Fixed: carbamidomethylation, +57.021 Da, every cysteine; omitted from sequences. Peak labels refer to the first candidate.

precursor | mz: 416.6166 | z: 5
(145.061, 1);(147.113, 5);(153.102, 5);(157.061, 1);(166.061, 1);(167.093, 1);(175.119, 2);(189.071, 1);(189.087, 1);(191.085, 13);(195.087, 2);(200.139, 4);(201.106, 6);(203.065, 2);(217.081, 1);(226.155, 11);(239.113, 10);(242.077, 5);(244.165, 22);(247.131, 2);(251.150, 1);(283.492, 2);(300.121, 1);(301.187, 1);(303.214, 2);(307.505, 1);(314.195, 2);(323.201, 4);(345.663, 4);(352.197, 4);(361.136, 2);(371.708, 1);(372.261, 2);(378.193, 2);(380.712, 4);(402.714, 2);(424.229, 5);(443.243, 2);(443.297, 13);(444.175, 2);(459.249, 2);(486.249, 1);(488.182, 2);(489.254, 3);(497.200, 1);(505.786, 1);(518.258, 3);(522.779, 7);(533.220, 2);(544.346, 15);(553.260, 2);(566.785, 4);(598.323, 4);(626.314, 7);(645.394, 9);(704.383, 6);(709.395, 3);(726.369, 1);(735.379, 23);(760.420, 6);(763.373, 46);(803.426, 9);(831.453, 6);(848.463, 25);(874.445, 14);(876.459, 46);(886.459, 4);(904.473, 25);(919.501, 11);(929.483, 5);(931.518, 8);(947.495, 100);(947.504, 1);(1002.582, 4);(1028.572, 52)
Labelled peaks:
| m/z | ion |
|---|---|
| 147.113 | y1+ |
| 244.165 | y2+ |
| 372.261 | y3+ |
| 443.297 | y4+ |
| 544.346 | y5+ |
| 645.394 | y6+ |
| 323.201 | y6++ |
| 760.420 | y7+ |
| 380.712 | y7++ |
| 424.229 | y8++ |
| 904.473 | y9+ |
| 518.258 | y10++ |
| 566.785 | y11++ |
| 378.193 | y11+++ |
| 239.113 | b2+ |
| 352.197 | b3+ |
| 489.254 | b4+ |
| 626.314 | b5+ |
| 763.373 | b6+ |
| 876.459 | b7+ |
| 947.495 | b8+ |
| 522.779 | b9++ |
| 226.155 | y2-H2O+ |
| 314.195 | y6-H2O++ |
| 371.708 | y7-H2O++ |
| 886.459 | y9-H2O+ |
| 929.483 | b8-H2O+ |
| 598.323 | a5+ |
| 735.379 | a6+ |
| 848.463 | a7+ |
| 919.501 | a8+ |
| 145.061 | GS internal |
| 189.087 | DT-CO internal |
| 200.139 | AK internal |
| 203.065 | SD internal |
| 217.081 | DT internal |
| 251.150 | HL internal |
| 301.187 | TAK internal |
| 361.136 | GSDT internal |
| 459.249 | HHLA internal |
| 488.182 | PMGSD internal |
Interpretation: THLHHHLAPMGSDTTAKPK (almost certain)
Modified residues: none
Chemical formula: C90H143N29O26S
Cleavages seen: 17 of 18
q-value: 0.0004
Measured neutral mass: 2078.047 Da
Residues whose order the peaks leave open: T1-H2

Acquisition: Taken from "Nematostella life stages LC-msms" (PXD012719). Taxonomy: Nematostella vectensis. Peptides were generated by digestion with trypsin. Instrument for these spectra: Q Exactive. Peaks come from MaxQuant's processed lists, in which most multiply charged fragments are given as 1+.